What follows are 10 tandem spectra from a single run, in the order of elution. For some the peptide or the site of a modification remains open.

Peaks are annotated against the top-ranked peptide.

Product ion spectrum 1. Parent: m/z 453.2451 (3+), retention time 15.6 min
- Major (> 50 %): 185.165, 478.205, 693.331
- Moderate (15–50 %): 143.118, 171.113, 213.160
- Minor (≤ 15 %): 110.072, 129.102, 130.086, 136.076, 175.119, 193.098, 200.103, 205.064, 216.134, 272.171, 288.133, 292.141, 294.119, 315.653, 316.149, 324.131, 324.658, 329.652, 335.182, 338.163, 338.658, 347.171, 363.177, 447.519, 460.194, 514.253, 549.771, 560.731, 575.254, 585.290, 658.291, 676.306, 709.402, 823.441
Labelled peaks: none made
Possible peptides: unknown

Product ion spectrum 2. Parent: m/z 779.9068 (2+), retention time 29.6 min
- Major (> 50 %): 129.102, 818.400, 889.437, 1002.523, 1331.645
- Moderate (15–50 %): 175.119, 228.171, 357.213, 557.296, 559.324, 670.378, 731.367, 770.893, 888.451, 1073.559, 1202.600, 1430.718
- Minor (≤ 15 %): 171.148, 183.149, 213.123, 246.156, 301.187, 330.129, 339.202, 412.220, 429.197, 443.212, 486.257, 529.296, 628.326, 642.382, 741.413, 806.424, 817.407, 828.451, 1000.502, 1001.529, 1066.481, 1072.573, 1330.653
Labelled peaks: none made
Possible peptides: unidentified

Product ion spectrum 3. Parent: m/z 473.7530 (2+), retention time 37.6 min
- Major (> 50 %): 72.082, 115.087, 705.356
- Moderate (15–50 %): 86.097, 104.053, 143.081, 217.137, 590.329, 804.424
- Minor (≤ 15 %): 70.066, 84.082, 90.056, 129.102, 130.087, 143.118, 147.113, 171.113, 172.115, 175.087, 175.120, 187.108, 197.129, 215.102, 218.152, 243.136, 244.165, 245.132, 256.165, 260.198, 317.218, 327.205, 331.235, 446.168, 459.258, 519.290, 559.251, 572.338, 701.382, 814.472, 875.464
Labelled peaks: 147.113 = y1 +K, 804.424 = y6, 875.464 = y7 +A, 143.081 = b2 +AA, 256.165 = b3 +L, 129.102 = y1-H2O, 130.087 = y1-NH3, 115.087 = a2, 84.082 = imm K-NH3, 86.097 = imm L/I
Possible peptides:
  AALDDWKK | 0.55
Probably mixed in: MLELGSAPK [z=2] - 244.165 = y2, 245.132 = b2, 459.258 = y5, 572.338 = y6, 701.382 = y7, 814.472 = y8

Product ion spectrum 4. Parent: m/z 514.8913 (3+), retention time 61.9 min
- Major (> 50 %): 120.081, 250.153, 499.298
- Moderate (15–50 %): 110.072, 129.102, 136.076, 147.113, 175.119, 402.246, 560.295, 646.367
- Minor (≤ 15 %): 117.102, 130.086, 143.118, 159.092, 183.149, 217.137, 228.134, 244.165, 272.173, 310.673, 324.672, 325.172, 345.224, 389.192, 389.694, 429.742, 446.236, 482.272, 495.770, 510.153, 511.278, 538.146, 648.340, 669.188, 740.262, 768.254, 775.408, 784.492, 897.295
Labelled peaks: none made
Possible peptides: unknown

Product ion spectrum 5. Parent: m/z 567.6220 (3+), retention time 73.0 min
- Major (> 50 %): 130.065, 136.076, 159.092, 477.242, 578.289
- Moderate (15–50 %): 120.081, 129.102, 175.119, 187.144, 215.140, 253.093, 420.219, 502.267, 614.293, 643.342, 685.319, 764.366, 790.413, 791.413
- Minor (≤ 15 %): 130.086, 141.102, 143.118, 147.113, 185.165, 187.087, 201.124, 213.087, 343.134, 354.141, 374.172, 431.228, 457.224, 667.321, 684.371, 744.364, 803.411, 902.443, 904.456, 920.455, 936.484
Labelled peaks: none made
Possible peptides: not identified

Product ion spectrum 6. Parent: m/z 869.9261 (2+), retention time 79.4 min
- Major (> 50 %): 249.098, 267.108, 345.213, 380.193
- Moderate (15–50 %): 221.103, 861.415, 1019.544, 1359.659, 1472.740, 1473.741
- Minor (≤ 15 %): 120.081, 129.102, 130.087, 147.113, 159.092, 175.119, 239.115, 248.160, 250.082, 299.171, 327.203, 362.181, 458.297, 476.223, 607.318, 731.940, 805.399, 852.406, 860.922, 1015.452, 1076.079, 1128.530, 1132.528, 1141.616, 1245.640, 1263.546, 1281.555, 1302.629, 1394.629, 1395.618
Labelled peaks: 147.113 = y1 +K, 248.160 = y2 +T, 345.213 = y3 +P, 458.297 = y4 +L, 1281.555 = b13, 1394.629 = b14 +L, 129.102 = y1-H2O, 130.087 = y1-NH3, 327.203 = y3-H2O, 1263.546 = b13-H2O, 860.922 = p-H2O^2+, 861.415 = p-NH3^2+
Possible peptides:
  SAEATEAAYAGRCLPTK | 0.70

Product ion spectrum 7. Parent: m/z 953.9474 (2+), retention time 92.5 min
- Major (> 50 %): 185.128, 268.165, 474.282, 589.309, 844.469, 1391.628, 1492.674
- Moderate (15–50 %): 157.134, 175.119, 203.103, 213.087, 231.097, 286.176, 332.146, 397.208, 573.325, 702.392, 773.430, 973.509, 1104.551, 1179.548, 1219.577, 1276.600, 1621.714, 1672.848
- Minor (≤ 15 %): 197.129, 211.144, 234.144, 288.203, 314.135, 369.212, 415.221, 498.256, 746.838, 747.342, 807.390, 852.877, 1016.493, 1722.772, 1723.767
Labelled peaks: none made
Possible peptides: unidentified

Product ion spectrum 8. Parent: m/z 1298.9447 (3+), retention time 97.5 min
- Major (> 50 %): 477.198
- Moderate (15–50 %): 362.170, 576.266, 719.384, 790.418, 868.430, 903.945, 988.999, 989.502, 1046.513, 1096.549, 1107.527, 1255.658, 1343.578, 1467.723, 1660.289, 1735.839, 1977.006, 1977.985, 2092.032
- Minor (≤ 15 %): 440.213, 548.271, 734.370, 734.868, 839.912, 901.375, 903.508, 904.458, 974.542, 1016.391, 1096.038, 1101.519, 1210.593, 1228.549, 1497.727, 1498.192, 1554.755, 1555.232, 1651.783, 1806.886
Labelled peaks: 719.384 = y6, 790.418 = y7 +A, 903.508 = y8 +L, 974.542 = y9 +A, 1255.658 = y12 +GSH, 1467.723 = y14 +PD, 734.370 = y14^2+, 839.912 = y16^2+ +PN, 1735.839 = y17 +G, 868.430 = y17^2+, 1806.886 = y18 +A, 903.945 = y18^2+, 1977.006 = y20 +GI, 988.999 = y20^2+, 362.170 = b3 +DVF, 477.198 = b4 +D, 576.266 = b5 +V, 1343.578 = b12-H2O, 548.271 = a5, 440.213 = internal PDLN, 734.868 = y14^2+ 13C, 989.502 = y20^2+ 13C
Possible peptides:
  DVFDVPDLNTMNDDIVNGIAGPNPDGSHALAPFTAQR via the M+1 peak | 0.90

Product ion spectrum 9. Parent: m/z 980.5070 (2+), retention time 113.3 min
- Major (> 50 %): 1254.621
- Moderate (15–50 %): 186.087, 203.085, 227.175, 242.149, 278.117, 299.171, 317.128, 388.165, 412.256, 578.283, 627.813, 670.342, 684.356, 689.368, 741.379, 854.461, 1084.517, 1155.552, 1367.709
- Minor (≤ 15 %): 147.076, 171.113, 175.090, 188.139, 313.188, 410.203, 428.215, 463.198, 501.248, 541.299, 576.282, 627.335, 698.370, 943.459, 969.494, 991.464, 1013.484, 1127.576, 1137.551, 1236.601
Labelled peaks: none made
Possible peptides: not identified

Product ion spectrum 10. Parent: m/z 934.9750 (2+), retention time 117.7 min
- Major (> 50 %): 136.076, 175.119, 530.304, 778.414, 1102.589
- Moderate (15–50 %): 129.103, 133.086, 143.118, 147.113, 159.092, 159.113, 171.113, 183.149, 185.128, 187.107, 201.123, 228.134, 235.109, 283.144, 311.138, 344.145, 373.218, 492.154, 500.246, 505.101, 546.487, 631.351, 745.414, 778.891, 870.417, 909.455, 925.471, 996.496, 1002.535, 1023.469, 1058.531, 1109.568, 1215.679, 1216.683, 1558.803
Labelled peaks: 175.119 = y1 +R, 1102.589 = y9, 1215.679 = y10 +I, 1558.803 = y13 +LDD, 311.138 = b2 +YF, 283.144 = a2, 344.145 = internal LDD, 136.076 = imm Y, 159.092 = imm W, 1216.683 = y10 13C
Possible peptides:
  YFLDDITGWILELDR | 0.60

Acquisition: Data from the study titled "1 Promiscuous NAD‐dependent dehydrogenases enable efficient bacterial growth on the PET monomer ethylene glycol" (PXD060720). Species: Paracoccus denitrificans SD1. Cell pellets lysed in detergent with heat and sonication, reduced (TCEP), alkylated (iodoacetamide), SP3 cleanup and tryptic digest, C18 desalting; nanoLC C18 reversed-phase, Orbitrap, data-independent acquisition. The sample: material: cells. Proteins were subjected to digestion with trypsin. Data were collected with HCD fragmentation on Orbitrap Exploris 480.